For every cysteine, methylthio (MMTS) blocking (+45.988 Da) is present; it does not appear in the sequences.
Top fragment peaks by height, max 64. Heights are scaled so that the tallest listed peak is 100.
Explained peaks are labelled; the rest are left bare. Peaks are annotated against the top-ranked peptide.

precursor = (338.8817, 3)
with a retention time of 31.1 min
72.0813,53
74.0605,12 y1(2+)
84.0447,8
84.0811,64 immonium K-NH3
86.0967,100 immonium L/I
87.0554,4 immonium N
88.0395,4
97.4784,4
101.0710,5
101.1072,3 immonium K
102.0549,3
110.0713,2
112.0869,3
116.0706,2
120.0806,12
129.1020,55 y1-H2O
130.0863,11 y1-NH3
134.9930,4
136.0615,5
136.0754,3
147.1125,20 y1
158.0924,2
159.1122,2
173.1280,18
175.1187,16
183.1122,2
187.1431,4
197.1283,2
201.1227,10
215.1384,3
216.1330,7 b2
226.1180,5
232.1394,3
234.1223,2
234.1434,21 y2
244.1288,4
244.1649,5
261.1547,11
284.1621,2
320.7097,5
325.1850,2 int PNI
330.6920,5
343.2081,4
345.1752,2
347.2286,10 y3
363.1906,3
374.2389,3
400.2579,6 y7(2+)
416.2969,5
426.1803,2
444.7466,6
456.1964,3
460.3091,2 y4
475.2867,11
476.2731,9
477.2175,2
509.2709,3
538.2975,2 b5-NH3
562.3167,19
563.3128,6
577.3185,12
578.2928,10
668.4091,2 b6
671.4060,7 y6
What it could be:
  SKKPNILSK (prob. 99%)
Chemical formula: C45H83N13O13
Precursor error: -0.1 ppm
Share of listed intensity explained: 52%
Bonds covered: 6 of 8
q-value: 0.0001
Protein's organism: Saccharomyces cerevisiae

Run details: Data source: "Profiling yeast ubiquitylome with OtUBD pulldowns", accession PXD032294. Material from Saccharomyces cerevisiae was analysed. The digest was prepared with trypsin. Acquisition instrument: Q Exactive.